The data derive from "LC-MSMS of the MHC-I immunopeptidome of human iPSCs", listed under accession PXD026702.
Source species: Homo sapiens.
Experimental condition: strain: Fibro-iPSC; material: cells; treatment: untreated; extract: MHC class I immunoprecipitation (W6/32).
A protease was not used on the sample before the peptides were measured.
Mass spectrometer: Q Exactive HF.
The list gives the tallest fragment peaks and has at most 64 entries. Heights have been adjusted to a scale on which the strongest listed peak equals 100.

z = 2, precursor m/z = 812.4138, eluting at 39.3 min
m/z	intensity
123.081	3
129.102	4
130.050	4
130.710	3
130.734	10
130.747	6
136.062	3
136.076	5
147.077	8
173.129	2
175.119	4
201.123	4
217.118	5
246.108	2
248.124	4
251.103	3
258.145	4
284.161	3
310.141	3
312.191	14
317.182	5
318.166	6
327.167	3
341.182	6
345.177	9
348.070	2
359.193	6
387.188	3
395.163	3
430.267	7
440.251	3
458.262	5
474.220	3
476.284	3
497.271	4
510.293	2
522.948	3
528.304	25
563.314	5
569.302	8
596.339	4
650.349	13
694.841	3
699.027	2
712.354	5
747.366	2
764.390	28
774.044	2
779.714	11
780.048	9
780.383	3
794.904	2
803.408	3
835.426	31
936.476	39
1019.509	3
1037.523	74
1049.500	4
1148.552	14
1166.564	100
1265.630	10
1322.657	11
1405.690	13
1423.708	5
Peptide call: ISTGVETTANSSTSLR
How sure: very high
Mods: none
Explained intensity: 70%
Cleavages seen: 12 of 15
Source protein: Ral GTPase-activating protein subunit beta (RALGAPB, Q86X10)
Protein positions: 1366-1381
Protein's organism: Homo sapiens
Neutral mass: 1622.813 Da
Annotated peaks: 173.129: a2, 175.119: y1, 201.123: b2, 246.108: int. STG, 258.145: int. TGV, 284.161: b3-H2O, 341.182: b4-H2O, 345.177: int. STGV, 359.193: b4, 387.188: int. TGVE, 430.267: a5, 440.251: b5-H2O, 458.262: b5, 476.284: y4, 563.314: y5, 650.349: y6, 712.354: y14 2+, 747.366: y7-NH3, 764.390: y7, 803.408: precursor-H2O 2+, 835.426: y8, 936.476: y9, 1019.509: y10-H2O, 1037.523: y10, 1148.552: b12, 1166.564: y11, 1265.630: y12, 1322.657: y13, 1405.690: y14-H2O, 1423.708: y14